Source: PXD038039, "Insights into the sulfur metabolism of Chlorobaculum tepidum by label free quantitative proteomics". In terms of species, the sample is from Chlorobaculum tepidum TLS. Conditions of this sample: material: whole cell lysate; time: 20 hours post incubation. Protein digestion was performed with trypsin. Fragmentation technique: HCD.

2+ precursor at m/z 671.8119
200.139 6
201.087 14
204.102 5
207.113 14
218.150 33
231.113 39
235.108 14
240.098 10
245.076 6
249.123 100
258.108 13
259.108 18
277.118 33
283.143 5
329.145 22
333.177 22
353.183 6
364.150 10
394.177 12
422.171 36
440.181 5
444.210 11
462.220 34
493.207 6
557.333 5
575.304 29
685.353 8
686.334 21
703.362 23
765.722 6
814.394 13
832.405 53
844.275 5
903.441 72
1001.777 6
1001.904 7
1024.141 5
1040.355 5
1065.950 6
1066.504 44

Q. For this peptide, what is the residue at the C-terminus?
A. Residue: lysine (K).

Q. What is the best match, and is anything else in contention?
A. EFYAEQIEDAK - 99%

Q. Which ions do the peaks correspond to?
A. 200.14 = y2-H2O, 201.09 = internal AE, 207.11 = internal YA-CO, 218.15 = y2, 235.11 = internal YA, 240.10 = internal EQ-H2O, 245.08 = internal ED, 249.12 = a2, 258.11 = internal EQ, 259.11 = b2-H2O, 277.12 = b2, 329.15 = internal AEQ, 333.18 = y3, 364.15 = internal YAE, 422.17 = b3-H2O, 440.18 = b3, 444.21 = y4-H2O, 462.22 = y4, 493.21 = b4-H2O, 575.30 = y5, 685.35 = y6-H2O, 686.33 = y6-NH3, 703.36 = y6, 814.39 = y7-H2O, 832.41 = y7, 903.44 = y8, 1066.50 = y9

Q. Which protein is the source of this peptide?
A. Isocitrate dehydrogenase [NADP] (icd, Q8KFH5), residues 235 to 245.